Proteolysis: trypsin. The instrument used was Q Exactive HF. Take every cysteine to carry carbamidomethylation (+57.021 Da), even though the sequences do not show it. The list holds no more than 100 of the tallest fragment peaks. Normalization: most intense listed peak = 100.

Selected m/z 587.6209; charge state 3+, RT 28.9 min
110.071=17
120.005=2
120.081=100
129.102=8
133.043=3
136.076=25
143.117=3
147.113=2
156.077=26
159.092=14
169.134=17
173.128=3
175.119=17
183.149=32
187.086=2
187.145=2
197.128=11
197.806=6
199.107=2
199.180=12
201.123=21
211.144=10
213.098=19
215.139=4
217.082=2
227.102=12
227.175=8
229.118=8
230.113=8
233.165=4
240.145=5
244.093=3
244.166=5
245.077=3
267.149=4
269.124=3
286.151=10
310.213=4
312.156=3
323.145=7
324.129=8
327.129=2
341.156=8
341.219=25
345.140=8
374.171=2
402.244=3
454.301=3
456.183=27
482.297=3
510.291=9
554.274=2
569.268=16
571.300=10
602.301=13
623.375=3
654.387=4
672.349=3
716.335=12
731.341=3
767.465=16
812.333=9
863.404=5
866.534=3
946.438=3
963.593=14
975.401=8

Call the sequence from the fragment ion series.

Neutral precursor mass: 1759.841 Da, from m/z 587.6209 at charge 3+.

y series, read from the C-terminus, beginning at water plus a proton (19.018):
y1 156.077: +137.059 = H
y2 213.098: +57.021 = G
y3 341.156: +128.058 = Q
y4 456.183: +115.027 = D
y5 569.268: +113.085 = L/I
y6 716.335: +147.067 = F
y7 863.404: +147.069 = F
Spacing between the final y ion and MH+: 897.44 = an unassigned stretch

The b-ion series, read from the N-terminus, with a start of 1.007 (one proton):
b2 227.175: +226.168 = a gap consistent with L/I + L/I
b? 672.349: +445.174 = an unassigned stretch

Across the two ladders, b 672.349 to the complement of y 863.404: 226.10 = a gap that could be E + P

These steps get as far as <226.168><445.174><226.10>FFLDQGH, leaving the gaps open. Read L as L or I.

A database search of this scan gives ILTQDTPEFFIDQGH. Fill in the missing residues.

- IL: calculated 226.168, observed 226.168
- TQDT: calculated 445.181, observed 445.174
- PE: calculated 226.095, observed 226.10
The peptide's calculated mass is 1759.842 Da.

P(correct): 99%
Peak identities:
y1	156.077
y2	213.098
y3	341.156
y4	456.183
y5	569.268
y6	716.335
y7	863.404
b2	227.175
b6	672.349
y3-H2O	323.145
y3-NH3	324.129
b3-H2O	310.213
a2	199.180
int. LT-CO	187.145
int. LT-H2O	197.128
int. TP	199.107
int. ID-CO	201.123
int. LT	215.139
int. DT	217.082
int. PE	227.102
int. ID	229.118
int. TQ	230.113
int. QD	244.093
int. TQD-H2O	327.129
int. TQD	345.140
int. PEF	374.171
imm. H	110.071
imm. F	120.081